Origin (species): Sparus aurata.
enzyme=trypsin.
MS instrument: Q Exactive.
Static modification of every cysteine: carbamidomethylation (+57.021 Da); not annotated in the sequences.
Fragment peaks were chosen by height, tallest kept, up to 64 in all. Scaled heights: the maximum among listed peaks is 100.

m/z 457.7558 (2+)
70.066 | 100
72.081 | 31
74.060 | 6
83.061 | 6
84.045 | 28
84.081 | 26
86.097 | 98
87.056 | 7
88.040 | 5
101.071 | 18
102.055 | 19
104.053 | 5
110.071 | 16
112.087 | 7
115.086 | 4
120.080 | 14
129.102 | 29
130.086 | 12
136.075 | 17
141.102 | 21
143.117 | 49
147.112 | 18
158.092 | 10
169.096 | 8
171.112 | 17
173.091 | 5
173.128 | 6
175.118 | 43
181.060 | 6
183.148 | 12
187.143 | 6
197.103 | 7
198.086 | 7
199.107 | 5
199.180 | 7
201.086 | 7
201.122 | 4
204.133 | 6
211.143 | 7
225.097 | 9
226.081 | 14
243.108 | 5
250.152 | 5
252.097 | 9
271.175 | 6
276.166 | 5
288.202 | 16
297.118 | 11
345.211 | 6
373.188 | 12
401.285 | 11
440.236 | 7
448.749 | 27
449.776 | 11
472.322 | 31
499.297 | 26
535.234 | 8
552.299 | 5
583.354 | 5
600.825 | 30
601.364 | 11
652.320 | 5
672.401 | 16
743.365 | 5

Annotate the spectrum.
175.118 = y1 +R, 288.202 = y2 +L, 401.285 = y3 +I, 472.322 = y4 +A, 601.364 = y5 +E, 672.401 = y6 +A, 243.108 = b2 +QN, 158.092 = y1-NH3, 271.175 = y2-NH3, 583.354 = y5-H2O, 225.097 = b2-H2O, 226.081 = b2-NH3, 297.118 = b3-NH3, 101.071 = a1, 448.749 = parent-H2O(2+), 84.045 = immonium E-H2O, 86.097 = immonium L/I, 87.056 = immonium N, 102.055 = immonium E, 112.087 = immonium R-NH3

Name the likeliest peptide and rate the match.
QNAEAILR 0.99

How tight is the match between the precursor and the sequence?
theoretical_mz=457.7563; error=-1.2 ppm.

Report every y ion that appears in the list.
y1, y2, y3, y4, y5 and y6.

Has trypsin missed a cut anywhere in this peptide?
No missed cleavages.